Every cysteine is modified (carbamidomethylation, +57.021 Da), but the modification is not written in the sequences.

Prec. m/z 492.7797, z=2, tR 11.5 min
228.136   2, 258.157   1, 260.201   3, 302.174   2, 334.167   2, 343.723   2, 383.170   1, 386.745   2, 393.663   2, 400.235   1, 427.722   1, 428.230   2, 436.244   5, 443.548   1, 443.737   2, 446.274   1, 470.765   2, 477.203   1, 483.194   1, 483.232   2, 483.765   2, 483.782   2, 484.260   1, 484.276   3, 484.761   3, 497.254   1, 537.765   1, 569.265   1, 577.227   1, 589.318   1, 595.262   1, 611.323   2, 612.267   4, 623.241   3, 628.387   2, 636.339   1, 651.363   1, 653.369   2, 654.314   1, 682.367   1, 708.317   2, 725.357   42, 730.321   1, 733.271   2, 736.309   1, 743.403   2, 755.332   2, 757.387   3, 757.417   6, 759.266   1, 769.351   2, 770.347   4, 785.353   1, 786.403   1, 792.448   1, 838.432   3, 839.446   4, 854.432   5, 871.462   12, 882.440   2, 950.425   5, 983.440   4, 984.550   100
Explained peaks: 260.201 = y2 +LK, 628.387 = y5 +RPD, 757.417 = y6 +E, 871.462 = y7 +N, 228.136 = b2 +LN, 725.357 = b6, 838.432 = b7 +L, 854.432 = y7-NH3, 427.722 = y7-NH3^2+, 708.317 = b6-NH3, 483.765 = prec-H2O^2+, 484.260 = prec-NH3^2+, 984.550 = prec
Matches:
#1 LNERPDLK, 0.65
Precursor neutral mass: 983.545 Da

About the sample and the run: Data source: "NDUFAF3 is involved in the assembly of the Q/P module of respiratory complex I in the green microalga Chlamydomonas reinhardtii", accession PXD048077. Taxon: Chlamydomonas reinhardtii. Sample details: material: purified mitochondria; extract: immunoprecipitation eluate. Protease for the digest: trypsin. Source instrument: Q Exactive.